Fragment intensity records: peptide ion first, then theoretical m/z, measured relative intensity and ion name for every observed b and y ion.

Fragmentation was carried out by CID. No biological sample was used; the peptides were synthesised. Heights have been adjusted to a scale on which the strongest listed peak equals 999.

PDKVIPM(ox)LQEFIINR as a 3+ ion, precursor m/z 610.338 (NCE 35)
175.119 6 y1
201.627 1 y3^2
213.087 9 b2
258.169 3 y4^2
277.171 2 b5^2
289.162 34 y2
325.697 1 b6^2
331.703 6 y5^2
341.182 43 b3
396.224 4 y6^2
399.215 31 b7^2
402.246 112 y3
440.250 43 b4
455.757 63 b8^2
460.253 19 y7^2
515.330 96 y4
516.795 37 y8^2
519.786 86 b9^2
553.334 418 b5
584.308 138 b10^2
590.313 19 y9^2
638.840 999 y10^2
650.387 12 b6
657.842 64 b11^2
662.398 161 y5
695.382 54 y11^2
714.384 91 b12^2
744.916 13 y12^2
770.926 35 b13^2
791.441 186 y6
797.423 38 b7
808.963 15 y13^2
827.947 16 b14^2
866.477 25 y14^2
910.507 25 b8
919.500 61 y7
1032.584 22 y8
1038.565 18 b9
1167.608 7 b10
1179.619 1 y9
1276.672 2 y10
1314.676 1 b11
1389.756 1 y11

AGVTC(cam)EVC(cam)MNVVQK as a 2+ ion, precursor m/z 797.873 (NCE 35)
228.134 6 b3
275.171 82 y2
329.182 41 b4
374.240 252 y3
439.715 7 y7^2
473.308 140 y4
489.213 49 b5
489.249 49 y8^2
587.351 338 y5
618.255 110 b6
633.786 110 y10^2
684.309 427 y11^2
717.324 281 b7
718.392 350 y6
733.844 70 y12^2
762.354 42 y13^2
877.354 112 b8
878.422 999 y7
977.491 509 y8
1008.395 136 b9
1106.533 341 y9
1122.438 94 b10
1221.506 385 b11
1266.564 267 y10
1320.574 236 b12
1367.612 96 y11
1448.633 146 b13
1466.680 5 y12

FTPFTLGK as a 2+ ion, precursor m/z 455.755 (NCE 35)
204.134 159 y2
209.637 83 y4^2
346.176 64 b3
418.266 595 y4
493.245 105 b4
565.334 999 y5
594.292 64 b5
707.376 147 b6
763.435 408 y7
764.398 335 b7

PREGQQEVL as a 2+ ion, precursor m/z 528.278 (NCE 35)
231.170 44 y2
254.161 77 b2
284.646 14 b5^2
348.675 49 b6^2
360.213 6 y3
383.204 16 b3
413.196 579 b7^2
440.225 62 b4
462.730 999 b8^2
479.751 1 y8^2
488.271 10 y4
568.284 74 b5
616.330 2 y5
673.352 1 y6
696.342 71 b6
802.394 14 y7
825.385 190 b7
924.453 33 b8
958.495 2 y8

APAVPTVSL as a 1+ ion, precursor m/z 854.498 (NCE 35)
240.134 3 b3
318.202 25 y3
339.203 83 b4
419.250 8 y4
436.255 9 b5
516.303 999 y5
537.303 110 b6
615.371 108 y6
636.372 655 b7
686.408 13 y7
723.404 110 b8
783.461 21 y8

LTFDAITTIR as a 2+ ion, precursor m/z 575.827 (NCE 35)
175.119 30 y1
215.139 224 b2
288.203 85 y2
302.195 1 y5^2
337.713 2 y6^2
362.207 10 b3
389.251 266 y3
395.227 1 y7^2
468.761 305 y8^2
477.234 160 b4
490.298 853 y4
519.285 61 y9^2
548.271 222 b5
603.382 548 y5
661.356 272 b6
674.420 336 y6
762.403 83 b7
789.446 359 y7
863.451 29 b8
936.515 999 y8
976.535 25 b9
1037.563 65 y9

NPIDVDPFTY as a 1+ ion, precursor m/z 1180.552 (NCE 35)
325.187 1 b3
430.197 11 y3
440.214 172 b4
527.250 303 y4
539.282 243 b5
642.277 195 y5
654.309 999 b6
741.345 41 y6
751.362 17 b7
856.372 109 y7
898.430 284 b8
969.456 62 y8
999.478 848 b9
1066.509 304 y9

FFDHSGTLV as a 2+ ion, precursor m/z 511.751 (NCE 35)
231.170 163 y2
274.119 1 b4^2
295.144 87 b2
307.169 1 y6^2
332.218 11 y3
389.239 8 y4
396.669 28 b7^2
410.171 26 b3
438.217 23 y8^2
453.211 975 b8^2
476.271 35 y5
547.230 62 b4
613.330 23 y6
634.262 29 b5
691.283 57 b6
728.357 337 y7
792.331 423 b7
875.426 40 y8
905.415 999 b8

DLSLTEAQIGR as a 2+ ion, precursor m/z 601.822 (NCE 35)
175.119 16 y1
229.118 108 b2
232.140 232 y2
316.150 131 b3
345.224 291 y3
387.709 16 y7^2
429.234 95 b4
444.251 21 y8^2
473.283 306 y4
487.767 278 y9^2
530.282 196 b5
544.309 486 y10^2
544.320 486 y5
659.325 145 b6
673.363 484 y6
730.362 185 b7
774.410 999 y7
858.420 192 b8
887.495 241 y8
971.504 352 b9
974.527 410 y9
1028.526 83 b10

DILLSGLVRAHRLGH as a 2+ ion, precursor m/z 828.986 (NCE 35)
326.182 14 y3
342.202 55 b3
423.744 4 y7^2
455.286 22 b4
473.278 5 y8^2
482.283 36 y4
484.300 7 b9^2
519.819 3 b10^2
542.318 5 b5
558.331 19 y10^2
588.348 7 b11^2
599.340 15 b6
601.847 13 y11^2
619.342 47 y5
658.389 64 y12^2
666.399 112 b12^2
690.379 79 y6
712.424 24 b7
722.941 69 b13^2
751.452 342 b14^2
771.473 999 y14^2
811.492 106 b8
846.481 7 y7
945.549 8 y8
967.594 71 b9
1038.631 32 b10
1058.633 6 y9
1115.654 9 y10
1175.690 51 b11
1202.687 16 y11
1315.771 15 y12
1331.791 9 b12
1428.855 11 y13
1444.875 1 b13
1501.896 23 b14

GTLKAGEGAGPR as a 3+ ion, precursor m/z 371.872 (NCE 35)
136.589 6 y2^2
159.076 110 b2
165.100 12 y3^2
175.119 11 y1
200.619 42 y4^2
200.631 42 b4^2
229.130 118 y5^2
236.150 2 b5^2
264.661 2 b6^2
272.160 69 b3
272.172 69 y2
322.162 9 y7^2
329.182 451 b7^2
329.193 451 y3
357.680 71 y8^2
357.693 71 b8^2
393.211 224 b9^2
400.230 75 y4
400.255 75 b4
421.722 126 b10^2
421.728 126 y9^2
457.252 124 y5
470.248 50 b11^2
471.293 16 b5
478.270 999 y10^2
528.314 12 b6
586.294 6 y6
643.316 1 y7
657.357 101 b7
714.353 57 y8
714.378 57 b8
785.415 4 b9
842.437 1 b10
842.448 1 y9

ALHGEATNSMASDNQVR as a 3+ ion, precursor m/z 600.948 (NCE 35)
175.119 56 y1
185.128 2 b2
201.627 1 y3^2
274.187 144 y2
290.148 5 b6^2
316.162 3 y5^2
322.187 23 b3
359.678 100 y6^2
379.209 1 b4
395.196 236 y7^2
397.693 22 b8^2
402.246 76 y3
441.209 202 b9^2
460.716 141 y8^2
504.232 95 y9^2
506.729 561 b10^2
508.251 63 b5
516.289 580 y4
542.248 832 b11^2
561.254 27 y10^2
579.289 43 b6
585.764 300 b12^2
611.778 11 y11^2
631.316 324 y5
643.278 204 b13^2
647.296 7 y12^2
680.336 40 b7
700.299 108 b14^2
711.818 4 y13^2
718.348 928 y6
740.328 10 y14^2
764.328 272 b15^2
789.385 999 y7
794.379 97 b8
808.858 2 y15^2
813.862 500 b16^2
865.400 19 y16^2
881.411 202 b9
920.425 73 y8
1007.457 16 y9
1012.452 109 b10
1083.489 42 b11
1121.500 1 y10
1285.548 2 b13
1399.591 2 b14

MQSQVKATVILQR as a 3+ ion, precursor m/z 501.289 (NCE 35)
152.092 1 y2^2
175.119 14 y1
208.634 2 y3^2
260.106 104 b2
265.176 42 y4^2
303.178 66 y2
314.711 19 y5^2
347.138 16 b3
351.684 2 b6^2
365.235 4 y6^2
387.202 25 b7^2
416.262 201 y3
437.726 63 b8^2
464.801 58 y8^2
475.197 22 b4
487.260 64 b9^2
514.335 28 y9^2
529.346 279 y4
543.802 24 b10^2
574.265 71 b5
578.364 57 y10^2
600.344 33 b11^2
621.880 999 y11^2
628.414 99 y5
664.374 19 b12^2
685.909 242 y12^2
702.360 28 b6
729.462 39 y6
773.397 18 b7
800.499 30 y7
874.445 25 b8
928.594 4 y8
973.514 36 b9
1027.662 2 y9
1086.598 6 b10